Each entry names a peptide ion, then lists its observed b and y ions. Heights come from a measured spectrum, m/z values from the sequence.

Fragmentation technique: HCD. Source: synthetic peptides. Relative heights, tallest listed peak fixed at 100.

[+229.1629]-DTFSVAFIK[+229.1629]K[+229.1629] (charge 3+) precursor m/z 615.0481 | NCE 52
[345.1971, 100] [b1]
[376.2757, 61] [y1]
[446.2448, 54] [b2]
[593.3132, 49] [b3]
[680.3453, 72] [b4]
[733.5336, 7] [y2]
[779.4137, 30] [b5]
[850.4508, 26] [b6]
[997.5192, 6] [b7]

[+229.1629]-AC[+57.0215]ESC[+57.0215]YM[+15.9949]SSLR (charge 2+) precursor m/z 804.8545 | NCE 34
[175.1190, 100] [y1]
[288.2030, 11] [y2]
[301.2073, 57] [b1]
[375.2350, 22] [y3]
[461.2380, 29] [b2]
[462.2671, 25] [y4]
[590.2806, 54] [b3]
[677.3126, 30] [b4]
[837.3433, 68] [b5]
[1000.4066, 48] [b6]
[1019.4285, 14] [y8]
[1147.4420, 17] [b7]
[1308.5017, 15] [y10]

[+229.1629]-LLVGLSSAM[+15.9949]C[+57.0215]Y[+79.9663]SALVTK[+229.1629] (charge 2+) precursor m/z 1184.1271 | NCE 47
[343.2543, 100] [b1]
[376.2757, 24] [y1]
[456.3383, 65] [b2]
[477.3234, 25] [y2]
[555.4067, 24] [b3]
[576.3918, 10] [y3]
[612.4282, 30] [b4]
[689.4759, 4] [y4]
[725.5123, 9] [b5]
[760.5130, 2] [y5]
[812.5443, 6] [b6]
[847.5450, 2] [y6]
[899.5764, 3] [b7]
[970.6135, 3] [b8]

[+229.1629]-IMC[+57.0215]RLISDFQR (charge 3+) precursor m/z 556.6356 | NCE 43
[175.1190, 66] [y1]
[303.1775, 7] [y2]
[343.2543, 34] [b1]
[395.7169, 25] [b4^2]
[450.2459, 84] [y3]
[452.2589, 8] [b5^2]
[474.2948, 38] [b2]
[508.8010, 7] [b6^2]
[517.7907, 2] [y8^2]
[552.3170, 6] [b7^2]
[565.2729, 8] [y4]
[597.8060, 2] [y9^2]
[609.8304, 100] [b8^2]
[634.3254, 12] [b3]
[652.3049, 39] [y5]
[663.3263, 7] [y10^2]
[683.3646, 4] [b9^2]
[747.3939, 9] [b10^2]
[765.3890, 22] [y6]
[878.4730, 13] [y7]
[1218.6536, 2] [b8]